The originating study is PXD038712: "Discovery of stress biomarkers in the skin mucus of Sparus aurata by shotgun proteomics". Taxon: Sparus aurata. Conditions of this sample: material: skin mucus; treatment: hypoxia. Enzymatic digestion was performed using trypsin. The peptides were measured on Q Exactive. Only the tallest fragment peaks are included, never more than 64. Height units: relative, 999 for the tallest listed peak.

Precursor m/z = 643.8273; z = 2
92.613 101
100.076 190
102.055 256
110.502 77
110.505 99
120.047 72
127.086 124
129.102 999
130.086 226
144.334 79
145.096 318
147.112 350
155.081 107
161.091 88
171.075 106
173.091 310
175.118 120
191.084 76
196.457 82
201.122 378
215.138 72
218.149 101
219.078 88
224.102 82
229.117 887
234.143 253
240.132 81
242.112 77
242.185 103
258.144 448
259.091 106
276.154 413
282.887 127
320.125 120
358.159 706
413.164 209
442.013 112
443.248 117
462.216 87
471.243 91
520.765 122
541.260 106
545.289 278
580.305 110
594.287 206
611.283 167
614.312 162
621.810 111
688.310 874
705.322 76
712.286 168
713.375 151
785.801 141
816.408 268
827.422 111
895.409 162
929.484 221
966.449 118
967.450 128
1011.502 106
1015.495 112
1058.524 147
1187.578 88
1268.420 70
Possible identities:
  VEEIKPEADEK (very strong, 99%)
Modified residues: none
Formula: C55H91N13O22
Calculated monoisotopic mass: 1285.6402 Da
Mass error: -0.1 ppm
Cleavages seen: 8 of 10
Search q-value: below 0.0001
From protein: G3BP stress granule assembly factor 2b (G3BP2, A0A671WR87)
Protein positions: 207-217
Interpreted peaks: y1 (147.112), y2 (276.154), y4 (462.216), y6 (688.310), y7 (816.408), y8 (929.484), y9 (1058.524), y10 (1187.578), y10 2+ (594.287), b2 (229.117), b3 (358.159), b4 (471.243), b9 (1011.502), y1-H2O (129.102), y1-NH3 (130.086), y2-H2O (258.144), y9-H2O 2+ (520.765), a2 (201.122), a4 (443.248), int. IK (242.185), int. EE (259.091), int. PEAD (413.164), imm E (102.055)